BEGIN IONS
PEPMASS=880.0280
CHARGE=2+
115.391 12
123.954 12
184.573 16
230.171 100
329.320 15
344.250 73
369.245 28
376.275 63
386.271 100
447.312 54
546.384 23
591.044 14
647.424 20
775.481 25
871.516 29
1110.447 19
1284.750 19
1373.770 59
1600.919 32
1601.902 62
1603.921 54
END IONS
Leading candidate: (+229.16)-RPSTIAEQTVAK(+229.16) [0.99]
Mods: a TMT 6/10/11-plex tag on the N-terminus and a TMT 6/10/11-plex tag on K12
Molecular formula: C71[13C]8H137N19[15N]2O23
Precursor error: +0.5 ppm
Share of listed intensity explained: 57%
Species: Homo sapiens
Order taken from the database: P2-E7
Peak identities:
mz,ion
230.171,cleaved tag
376.275,y1
386.271,b1
447.312,y2
546.384,y3
647.424,y4
775.481,y5
871.516,precursor-NH3++
1373.770,y11

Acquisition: Biological source: Homo sapiens. Conditions of this sample: material: lysate mix of HEK293, K-562, HepG2 cells and placenta; method: kinobeads pull-down, TMT labelled. For digestion, trypsin was used.